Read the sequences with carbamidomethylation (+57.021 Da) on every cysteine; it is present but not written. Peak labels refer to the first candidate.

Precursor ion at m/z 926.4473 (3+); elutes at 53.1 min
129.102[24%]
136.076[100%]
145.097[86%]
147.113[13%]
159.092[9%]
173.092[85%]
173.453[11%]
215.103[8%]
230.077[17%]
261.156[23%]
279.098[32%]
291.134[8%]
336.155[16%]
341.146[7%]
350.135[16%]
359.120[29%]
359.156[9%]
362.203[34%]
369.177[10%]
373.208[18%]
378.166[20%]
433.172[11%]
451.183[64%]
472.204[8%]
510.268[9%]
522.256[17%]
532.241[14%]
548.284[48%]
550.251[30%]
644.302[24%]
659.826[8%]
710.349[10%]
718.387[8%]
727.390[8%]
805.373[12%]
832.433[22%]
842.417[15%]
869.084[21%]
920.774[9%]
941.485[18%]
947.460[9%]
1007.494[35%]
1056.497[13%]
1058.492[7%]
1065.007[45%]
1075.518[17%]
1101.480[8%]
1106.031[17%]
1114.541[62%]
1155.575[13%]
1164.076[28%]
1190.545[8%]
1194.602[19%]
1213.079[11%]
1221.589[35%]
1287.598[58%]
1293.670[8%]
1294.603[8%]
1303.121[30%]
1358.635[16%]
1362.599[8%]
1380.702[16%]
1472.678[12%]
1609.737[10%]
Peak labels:
- 147.113: y1
- 261.156: y2
- 362.203: y3
- 548.284: y4
- 718.387: y6
- 832.433: y7
- 947.460: y8
- 1075.518: y9
- 1190.545: y10
- 1287.598: y11
- 644.302: y11++
- 1358.635: y12
- 1472.678: y13
- 1609.737: y14
- 805.373: y14++
- 1007.494: y17++
- 1065.007: y18++
- 1114.541: y19++
- 1164.076: y20++
- 1221.589: y21++
- 1303.121: y22++
- 869.084: y22+++
- 173.092: b2
- 336.155: b3
- 451.183: b4
- 550.251: b5
- 710.349: b12++
- 129.102: y1-H2O
- 1058.492: y9-NH3
- 1056.497: y18-NH3++
- 1106.031: y19-NH3++
- 1213.079: y21-NH3++
- 1294.603: y22-NH3++
- 433.172: b4-H2O
- 532.241: b5-H2O
- 145.097: a2
- 522.256: a5
- 920.774: prec-NH3+++
- 215.103: int(DV)
- 230.077: int(DN)
- 279.098: int(YD)
- 341.146: int(PDQ)
- 350.135: int(AYD)
- 359.120: int(DQD)
- 378.166: int(YDV)
- 136.076: immonium Y
- 159.092: immonium W
Ranking:
#1 TAYDVVDYKLHNAPDQDNGIWTNK	99%
Precursor mass error: +3.9 ppm
Matched intensity: 86%
Protein match: DUF3373 domain-containing protein (SMUL_3260, A0AA86ARK4)
Position in protein: 74-97

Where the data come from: Species in the dataset: Sulfurospirillum multivorans and Sulfurospirillum cavolei NBRC 109482. The sample: material: cells; extract: crude extract, short SDS gel cleanup. Enzyme: trypsin. Measured on Orbitrap Fusion (HCD).